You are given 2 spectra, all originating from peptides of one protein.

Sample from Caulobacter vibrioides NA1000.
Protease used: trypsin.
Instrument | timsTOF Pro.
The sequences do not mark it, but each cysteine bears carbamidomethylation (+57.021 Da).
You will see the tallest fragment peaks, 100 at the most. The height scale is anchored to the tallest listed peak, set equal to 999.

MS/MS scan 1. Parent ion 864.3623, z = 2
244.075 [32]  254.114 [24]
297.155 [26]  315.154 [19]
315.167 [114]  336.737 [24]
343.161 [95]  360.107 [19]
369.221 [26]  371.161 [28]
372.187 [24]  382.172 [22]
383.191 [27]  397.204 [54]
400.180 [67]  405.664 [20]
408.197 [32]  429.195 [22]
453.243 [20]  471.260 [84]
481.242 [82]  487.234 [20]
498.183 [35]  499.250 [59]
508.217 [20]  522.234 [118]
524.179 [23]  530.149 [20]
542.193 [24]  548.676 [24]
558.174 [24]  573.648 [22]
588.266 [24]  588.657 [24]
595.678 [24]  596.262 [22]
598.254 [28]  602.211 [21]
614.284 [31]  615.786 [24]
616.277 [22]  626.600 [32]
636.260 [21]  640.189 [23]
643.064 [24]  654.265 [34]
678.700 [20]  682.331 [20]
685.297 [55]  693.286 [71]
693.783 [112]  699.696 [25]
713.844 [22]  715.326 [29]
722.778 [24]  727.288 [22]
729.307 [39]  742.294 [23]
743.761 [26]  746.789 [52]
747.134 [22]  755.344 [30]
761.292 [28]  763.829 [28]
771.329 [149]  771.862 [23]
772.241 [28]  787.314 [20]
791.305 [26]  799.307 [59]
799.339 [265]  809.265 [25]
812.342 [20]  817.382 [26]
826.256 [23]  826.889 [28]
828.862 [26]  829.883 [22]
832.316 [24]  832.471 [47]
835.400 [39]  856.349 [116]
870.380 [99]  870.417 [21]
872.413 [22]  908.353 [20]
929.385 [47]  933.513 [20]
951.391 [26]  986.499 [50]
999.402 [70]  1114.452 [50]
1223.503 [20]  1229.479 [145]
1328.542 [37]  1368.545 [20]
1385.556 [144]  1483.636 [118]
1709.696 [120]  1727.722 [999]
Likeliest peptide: ADGVGVDDEAGGYDMTR (firm)
Identified fragments: a4 at 315.167, b4 at 343.161, a5 at 372.187, b5-H2O at 382.172, b5 at 400.180, b6-H2O at 481.242, b6 at 499.250, y4 at 522.234, b7-H2O at 596.262, b7 at 614.284, y5 at 685.297, y13++ at 693.286, y13++ isotope at 693.783, b8 at 729.307, y15++ at 771.329, y7 at 799.339, y8 at 870.380, b10 at 929.385, y10 at 1114.452, y11 at 1229.479, y12 at 1328.542, y13-NH3 at 1368.545, y13 at 1385.556, parent at 1727.722

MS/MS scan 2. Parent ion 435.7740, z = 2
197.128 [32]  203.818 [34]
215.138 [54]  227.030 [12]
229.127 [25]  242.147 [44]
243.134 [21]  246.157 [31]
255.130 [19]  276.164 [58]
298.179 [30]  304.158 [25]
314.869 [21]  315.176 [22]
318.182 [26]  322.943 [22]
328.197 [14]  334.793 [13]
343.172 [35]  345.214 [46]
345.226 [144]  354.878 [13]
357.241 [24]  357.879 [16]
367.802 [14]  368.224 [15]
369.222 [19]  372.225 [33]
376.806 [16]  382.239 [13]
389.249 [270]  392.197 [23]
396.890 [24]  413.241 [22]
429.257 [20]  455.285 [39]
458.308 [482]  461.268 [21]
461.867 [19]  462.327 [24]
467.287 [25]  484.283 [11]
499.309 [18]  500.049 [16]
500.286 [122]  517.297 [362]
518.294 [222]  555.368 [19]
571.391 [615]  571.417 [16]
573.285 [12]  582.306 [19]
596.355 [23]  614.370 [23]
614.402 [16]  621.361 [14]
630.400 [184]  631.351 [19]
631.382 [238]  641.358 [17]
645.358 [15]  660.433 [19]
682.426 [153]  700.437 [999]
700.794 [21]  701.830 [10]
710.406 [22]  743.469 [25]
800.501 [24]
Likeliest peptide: AVELLVAR (firm)
Identified fragments: internal-EL-CO at 215.138, y2-NH3 at 229.127, internal-EL at 243.134, y2 at 246.157, y3-NH3 at 328.197, y3 at 345.226, b4 at 413.241, internal-VELL at 455.285, y4 at 458.308, y5 at 571.391, y6-H2O at 682.426, y6 at 700.437

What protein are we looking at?
SalR-family ligand-binding transcriptional regulator (CCNA_01829, A0A0H3C973).

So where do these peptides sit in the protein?
ADGVGVDDEAGGYDMTR (165-181), AVELLVAR (311-318).

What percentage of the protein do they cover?
They account for 25 of the protein's 348 residues (7%).